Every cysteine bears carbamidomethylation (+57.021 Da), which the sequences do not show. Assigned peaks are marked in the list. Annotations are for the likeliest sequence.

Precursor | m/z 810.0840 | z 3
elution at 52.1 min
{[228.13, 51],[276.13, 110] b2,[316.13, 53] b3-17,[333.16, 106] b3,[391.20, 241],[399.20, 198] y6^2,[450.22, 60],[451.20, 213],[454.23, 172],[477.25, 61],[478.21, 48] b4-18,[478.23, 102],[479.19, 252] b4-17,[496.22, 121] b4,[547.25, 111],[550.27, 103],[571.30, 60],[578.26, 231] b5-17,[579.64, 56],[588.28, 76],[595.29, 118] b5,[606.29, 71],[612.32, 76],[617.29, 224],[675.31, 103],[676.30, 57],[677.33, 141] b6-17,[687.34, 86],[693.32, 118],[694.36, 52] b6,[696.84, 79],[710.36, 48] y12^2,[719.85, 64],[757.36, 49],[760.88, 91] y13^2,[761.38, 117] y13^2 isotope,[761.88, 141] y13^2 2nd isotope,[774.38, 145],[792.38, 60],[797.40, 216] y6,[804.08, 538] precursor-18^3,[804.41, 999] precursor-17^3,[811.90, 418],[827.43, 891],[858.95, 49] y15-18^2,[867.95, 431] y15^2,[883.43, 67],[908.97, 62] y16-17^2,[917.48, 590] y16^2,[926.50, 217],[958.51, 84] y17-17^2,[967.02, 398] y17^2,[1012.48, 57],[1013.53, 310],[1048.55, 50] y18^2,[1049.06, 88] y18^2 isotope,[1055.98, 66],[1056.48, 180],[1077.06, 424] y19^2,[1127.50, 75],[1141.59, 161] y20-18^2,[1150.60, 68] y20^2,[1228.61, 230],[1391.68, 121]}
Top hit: QFGYVVLTTSHGILDHEEARR
Assignment confidence: 0.90
Chemical formula: C107H166N32O33 | Calculated monoisotopic mass: 2427.2295 Da | Error: +0.3 ppm | Matched intensity: 54% | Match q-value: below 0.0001 | Neutral mass: 2427.230 Da

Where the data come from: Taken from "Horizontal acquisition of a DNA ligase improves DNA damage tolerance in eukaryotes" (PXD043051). Taxonomy: Adineta vaga. The sample: material: whole animal soluble protein extract. The peptides come from proteins digested with trypsin. Acquisition was done on timsTOF Pro.